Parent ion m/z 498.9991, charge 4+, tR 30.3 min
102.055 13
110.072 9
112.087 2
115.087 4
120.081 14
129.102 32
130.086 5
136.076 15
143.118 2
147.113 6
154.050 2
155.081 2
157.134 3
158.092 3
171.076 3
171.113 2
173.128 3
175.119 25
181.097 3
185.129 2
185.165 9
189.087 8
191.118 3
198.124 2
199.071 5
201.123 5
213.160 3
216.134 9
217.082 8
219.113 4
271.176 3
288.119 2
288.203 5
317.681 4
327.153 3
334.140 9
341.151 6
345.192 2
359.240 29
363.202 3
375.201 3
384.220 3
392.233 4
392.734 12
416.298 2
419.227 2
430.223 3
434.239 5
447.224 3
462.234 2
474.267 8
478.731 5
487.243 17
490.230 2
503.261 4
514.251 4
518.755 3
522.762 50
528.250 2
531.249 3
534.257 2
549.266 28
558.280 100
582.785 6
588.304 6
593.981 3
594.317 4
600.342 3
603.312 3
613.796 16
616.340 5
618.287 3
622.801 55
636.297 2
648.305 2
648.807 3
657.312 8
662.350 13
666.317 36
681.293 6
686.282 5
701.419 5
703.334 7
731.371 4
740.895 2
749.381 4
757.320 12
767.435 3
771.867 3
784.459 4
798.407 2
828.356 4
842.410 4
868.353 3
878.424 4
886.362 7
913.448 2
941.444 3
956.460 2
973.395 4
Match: SKFADLSEAANRN[Deamidated]NDALR (80%); else SKFADLSEAANRNN[Deamidated]DALR (15%)
The peaks do not settle the modification site.
Taxon: Homo sapiens
Measured neutral mass: 1991.967 Da
Fragment assignments (first sequence): 175.119 y1; 288.203 y2; 359.240 y3; 474.267 y4; 588.304 y5; 703.334 y6; 430.223 y7++; 487.243 y8++; 522.762 y9++; 558.280 y10++; 622.801 y11++; 666.317 y12++; 216.134 b2; 363.202 b3; 434.239 b4; 549.266 b5; 662.350 b6; 749.381 b7; 878.424 b8; 158.092 y1-NH3; 271.176 y2-NH3; 842.410 y7-NH3; 956.460 y8-NH3; 478.731 y8-NH3++; 514.251 y9-NH3++; 613.796 y11-H2O++; 657.312 y12-H2O++; 771.867 y14-NH3++; 198.124 b2-H2O; 345.192 b3-H2O; 731.371 b7-H2O; 157.134 internal-AL-CO; 173.128 internal-LS-CO; 185.129 internal-AL; 189.087 internal-SE-CO; 191.118 internal-FA-CO; 199.071 internal-SE-H2O; 201.123 internal-LS; 217.082 internal-SE; 219.113 internal-FA; 288.119 internal-SEA; 334.140 internal-FAD; 447.224 internal-FADL; 462.234 internal-KFAD; 102.055 immonium E; 112.087 immonium R-NH3; 120.081 immonium F

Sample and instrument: The specimen is from Homo sapiens. Conditions of this sample: material: right atrium biopsy; clinical group: mitral valve regurgitation; fraction: 2. Protease: trypsin. The measurements used Q Exactive as the mass spectrometer and HCD for fragmentation.